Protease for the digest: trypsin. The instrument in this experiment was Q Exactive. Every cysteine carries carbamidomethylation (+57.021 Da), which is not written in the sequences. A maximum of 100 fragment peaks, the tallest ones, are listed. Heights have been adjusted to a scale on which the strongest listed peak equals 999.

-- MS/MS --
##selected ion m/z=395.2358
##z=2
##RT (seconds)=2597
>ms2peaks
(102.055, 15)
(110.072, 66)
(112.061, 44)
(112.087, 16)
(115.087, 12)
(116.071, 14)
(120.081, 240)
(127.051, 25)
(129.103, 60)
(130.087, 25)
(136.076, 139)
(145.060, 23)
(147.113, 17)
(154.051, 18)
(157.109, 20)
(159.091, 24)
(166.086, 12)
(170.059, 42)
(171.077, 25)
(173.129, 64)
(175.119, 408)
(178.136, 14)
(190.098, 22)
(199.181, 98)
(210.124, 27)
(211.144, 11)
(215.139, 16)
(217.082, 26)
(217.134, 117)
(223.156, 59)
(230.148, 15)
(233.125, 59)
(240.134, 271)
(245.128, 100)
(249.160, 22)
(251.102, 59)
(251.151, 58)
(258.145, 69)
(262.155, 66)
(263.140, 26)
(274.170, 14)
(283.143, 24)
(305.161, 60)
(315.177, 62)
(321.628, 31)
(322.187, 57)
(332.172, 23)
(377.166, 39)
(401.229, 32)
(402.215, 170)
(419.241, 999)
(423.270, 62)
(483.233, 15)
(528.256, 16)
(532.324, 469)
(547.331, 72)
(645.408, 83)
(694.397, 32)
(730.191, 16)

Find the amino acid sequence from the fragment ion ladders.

A neutral mass of 788.457 Da follows from the precursor at m/z 395.2358 with charge 2+.

y ladder (C-terminus first), start = water + proton (19.018):
y1 175.119: +156.101 = R
y2 322.187: +147.068 = F
y3 419.241: +97.054 = P
y4 532.324: +113.083 = L/I
y5 645.408: +113.084 = L/I
Delta (MH+ - last y): 144.06 = maybe G + S; order not shown

Beginning at a proton (1.007), read the b ions from the N-terminus:
b2 145.060: +144.053 = maybe G + S; order not shown
b3 258.145: +113.085 = L/I

Putting the steps together: [144.053 Da]LLPFR. This is not a full sequence. Mass does not tell L from I, so L stands for either.

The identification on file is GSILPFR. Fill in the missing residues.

GS weighs 144.053, for the gap of 144.053.
The whole peptide comes to 788.454 Da, against 788.457 measured.

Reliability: confident, 99%
Ion assignments: 419.241 = y3 | 532.324 = y4 | 175.119 = y1 | 240.134 = b3-H2O | 120.081 = F immonium | 402.215 = y3-NH3 | 217.134 = internal PF-CO | 245.128 = internal PF | 645.408 = y5 | 258.145 = b3 | 305.161 = y2-NH3 | 322.187 = y2 | 401.229 = y3-H2O | 127.051 = b2-H2O | 145.060 = b2 | 157.109 = y1-H2O | 112.087 = R-NH3 immonium | 230.148 = a3 | 211.144 = internal LP